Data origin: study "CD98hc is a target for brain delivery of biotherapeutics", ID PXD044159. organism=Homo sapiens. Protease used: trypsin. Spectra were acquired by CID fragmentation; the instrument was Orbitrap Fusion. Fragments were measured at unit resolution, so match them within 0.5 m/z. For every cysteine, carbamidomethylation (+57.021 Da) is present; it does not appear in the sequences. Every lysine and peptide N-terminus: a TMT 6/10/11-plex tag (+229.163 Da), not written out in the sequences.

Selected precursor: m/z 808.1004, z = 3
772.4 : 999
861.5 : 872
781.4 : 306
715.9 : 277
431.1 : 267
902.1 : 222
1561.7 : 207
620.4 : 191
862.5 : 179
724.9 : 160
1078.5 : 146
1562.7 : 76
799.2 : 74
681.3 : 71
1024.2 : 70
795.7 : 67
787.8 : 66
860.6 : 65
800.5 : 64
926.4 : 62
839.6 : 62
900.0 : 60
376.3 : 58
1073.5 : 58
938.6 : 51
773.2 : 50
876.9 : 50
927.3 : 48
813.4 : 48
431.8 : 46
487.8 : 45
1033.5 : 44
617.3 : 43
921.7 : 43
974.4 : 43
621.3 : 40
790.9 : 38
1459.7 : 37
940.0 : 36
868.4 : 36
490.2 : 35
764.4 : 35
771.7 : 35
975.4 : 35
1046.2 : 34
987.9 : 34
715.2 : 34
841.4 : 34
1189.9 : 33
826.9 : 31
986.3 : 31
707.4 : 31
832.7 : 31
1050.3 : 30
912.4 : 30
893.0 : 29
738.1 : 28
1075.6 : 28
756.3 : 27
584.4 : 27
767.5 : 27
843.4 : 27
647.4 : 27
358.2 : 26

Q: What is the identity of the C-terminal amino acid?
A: Lysine (K).

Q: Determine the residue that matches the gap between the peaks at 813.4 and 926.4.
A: Difference 113.0, in line with leucine or isoleucine (L/I) (residue mass 113.1).

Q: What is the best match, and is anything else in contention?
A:
* ASPVNDIFCQSLPGSPFK (confident)

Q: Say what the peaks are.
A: 358.2: y1-H2O; 376.3: y1; 431.1: y6++; 487.8: y7++; 584.4: b4; 617.3: b9++; 620.4: y3; 621.3: y3 isotope; 707.4: y4; 715.9: b11-H2O++; 724.9: b11++; 764.4: y5; 772.4: b12-H2O++; 781.4: b12++; 813.4: b6; 861.5: y6; 862.5: y6 isotope; 902.1: b15++; 926.4: b7; 1024.2: b17++; 1073.5: b8; 1561.7: b12; 1562.7: b12 isotope

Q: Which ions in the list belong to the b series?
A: b4, b6, b7, b8, b9, b11, b12, b15 and b17.

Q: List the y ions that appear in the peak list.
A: y1, y3, y4, y5, y6 and y7.

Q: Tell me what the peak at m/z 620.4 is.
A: The signal at m/z 620.4 is annotated y3: the last 3 residues (PFK), charge 1+.

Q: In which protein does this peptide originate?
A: Endoplasmic reticulum lectin 1 (ERLEC1, Q96DZ1), residues 253 to 270.